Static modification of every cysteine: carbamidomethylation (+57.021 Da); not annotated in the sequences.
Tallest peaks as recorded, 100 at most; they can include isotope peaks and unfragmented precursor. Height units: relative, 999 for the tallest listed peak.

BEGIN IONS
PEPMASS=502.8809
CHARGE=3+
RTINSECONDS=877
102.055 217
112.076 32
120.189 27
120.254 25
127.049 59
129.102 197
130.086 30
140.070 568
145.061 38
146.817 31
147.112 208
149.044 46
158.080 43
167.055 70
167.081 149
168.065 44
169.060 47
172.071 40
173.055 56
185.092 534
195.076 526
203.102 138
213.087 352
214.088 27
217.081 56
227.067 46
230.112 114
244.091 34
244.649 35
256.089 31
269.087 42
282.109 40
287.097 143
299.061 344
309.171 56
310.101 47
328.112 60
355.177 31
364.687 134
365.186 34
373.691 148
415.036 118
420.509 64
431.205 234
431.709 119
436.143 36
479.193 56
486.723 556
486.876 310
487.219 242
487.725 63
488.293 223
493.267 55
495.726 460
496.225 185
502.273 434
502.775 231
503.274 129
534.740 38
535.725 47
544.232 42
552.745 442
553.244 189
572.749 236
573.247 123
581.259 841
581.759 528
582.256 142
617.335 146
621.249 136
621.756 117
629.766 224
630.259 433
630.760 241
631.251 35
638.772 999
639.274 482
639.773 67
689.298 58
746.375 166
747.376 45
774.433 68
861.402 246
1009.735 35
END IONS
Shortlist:
* ETN[+0.9840]GNEDEEGRQK: almost certain, 99%
Chemical formula: C57H91N19O29
Theoretical neutral mass: 1505.6230 Da
Mass error: -1.4 ppm
Intensity explained: 65%
Bond coverage: 10 of 12
From protein: Probable ATP-dependent RNA helicase DDX23 (DDX23, Q9BUQ8)
Position in protein: 224-236
Protein's organism: Homo sapiens
Fragment matches: a1+ = 102.055; y1-H2O+ = 129.102; y1-NH3+ = 130.086; internal-N[+0.9840]G-CO = 145.061; y1+ = 147.112; internal-GN = 172.071; internal-N[+0.9840]G = 173.055; a2+ = 203.102; b2-H2O+ = 213.087; b2-H2O+ iso1 = 214.088; internal-TN[+0.9840] = 217.081; internal-NE = 244.091; y4++ = 244.649; internal-N[+0.9840]GN = 287.097; y5++ = 309.171; b3-H2O+ = 328.112; y6-H2O++ = 364.687; y6-H2O++ iso1 = 365.186; y6++ = 373.691; y7++ = 431.205; y7++ iso1 = 431.709; y8-H2O++ = 486.723; y4+ = 488.293; y8++ = 495.726; y8++ iso1 = 496.225; y9-NH3++ = 544.232; y9++ = 552.745; y9++ iso1 = 553.244; y10-NH3++ = 572.749; y10-NH3++ iso1 = 573.247; y10++ = 581.259; y10++ iso1 = 581.759; y10++ iso2 = 582.256; y5+ = 617.335; y11-H2O++ = 629.766; y11-NH3++ = 630.259; y11-NH3++ iso1 = 630.760; y11++ = 638.772; y11++ iso1 = 639.274; y11++ iso2 = 639.773; y12++ = 689.298; y6+ = 746.375; y6+ iso1 = 747.376; y7+ = 861.402

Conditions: The sample comes from Homo sapiens. Sample conditions: material: colorectal tissue, microdissected cells (FFPE); clinical group: adenoma. Enzyme used for proteolysis: trypsin. Fragmentation method: HCD.